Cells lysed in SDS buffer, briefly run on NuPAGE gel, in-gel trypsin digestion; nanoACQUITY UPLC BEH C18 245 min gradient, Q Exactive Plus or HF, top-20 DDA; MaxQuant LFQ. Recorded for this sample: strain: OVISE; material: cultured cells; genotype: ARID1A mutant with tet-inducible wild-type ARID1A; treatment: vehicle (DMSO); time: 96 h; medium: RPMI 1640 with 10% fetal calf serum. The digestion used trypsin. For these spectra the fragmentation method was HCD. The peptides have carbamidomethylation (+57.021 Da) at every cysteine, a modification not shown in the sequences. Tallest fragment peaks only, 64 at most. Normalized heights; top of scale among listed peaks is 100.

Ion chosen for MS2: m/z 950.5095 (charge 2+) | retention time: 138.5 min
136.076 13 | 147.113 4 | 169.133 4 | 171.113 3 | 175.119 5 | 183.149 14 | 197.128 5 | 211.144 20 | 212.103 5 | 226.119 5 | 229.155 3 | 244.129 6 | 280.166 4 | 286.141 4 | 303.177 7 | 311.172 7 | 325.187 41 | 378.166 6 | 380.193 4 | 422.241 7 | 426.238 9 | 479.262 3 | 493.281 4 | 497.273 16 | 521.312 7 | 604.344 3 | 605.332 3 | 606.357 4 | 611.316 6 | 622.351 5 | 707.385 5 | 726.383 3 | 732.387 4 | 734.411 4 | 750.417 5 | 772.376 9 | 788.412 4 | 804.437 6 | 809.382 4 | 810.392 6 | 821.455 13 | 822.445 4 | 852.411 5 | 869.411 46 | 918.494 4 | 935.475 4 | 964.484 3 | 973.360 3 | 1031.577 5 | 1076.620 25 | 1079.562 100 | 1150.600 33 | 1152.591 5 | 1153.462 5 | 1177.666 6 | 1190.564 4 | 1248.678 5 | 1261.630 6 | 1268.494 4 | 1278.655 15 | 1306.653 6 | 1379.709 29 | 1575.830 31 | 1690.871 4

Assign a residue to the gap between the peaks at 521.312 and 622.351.
A gap of 101.039 fits threonine (T), residue mass 101.048.

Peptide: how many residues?
Its length is 17 residues.

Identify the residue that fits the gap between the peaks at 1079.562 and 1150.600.
The gap amounts to 71.038; the matching residue is alanine (A) at residue mass 71.037.

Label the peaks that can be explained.
169.133 internal-PV-CO, 175.119 y1, 183.149 a2, 197.128 internal-PV, 211.144 b2, 212.103 internal-NP, 303.177 y2, 311.172 internal-NPV, 325.187 b3, 422.241 b4, 426.238 internal-PVTQ, 497.273 internal-PVTQA, 521.312 b5, 604.344 b6-H2O, 605.332 b6-NH3, 622.351 b6, 750.417 b7, 772.376 y6, 788.412 y14++, 804.437 b8-NH3, 821.455 b8, 852.411 y7-NH3, 869.411 y7, 918.494 b9, 964.484 y8-H2O, 1031.577 b10, 1079.562 y9, 1150.600 y10, 1261.630 y11-NH3, 1278.655 y11, 1379.709 y12, 1575.830 y14

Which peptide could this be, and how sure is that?
PLNPVTQAPLPPGWEQR - 99%

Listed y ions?
y1, y2, y6, y7, y9, y10, y11, y12 and y14.

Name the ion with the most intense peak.
The peak at m/z 1079.562 is assigned to y9, which represents the last 9 residues (PLPPGWEQR), charge 1+.

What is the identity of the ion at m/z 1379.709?
At m/z 1379.709 the ion is y12, which denotes the last 12 residues (TQAPLPPGWEQR), charge 1+.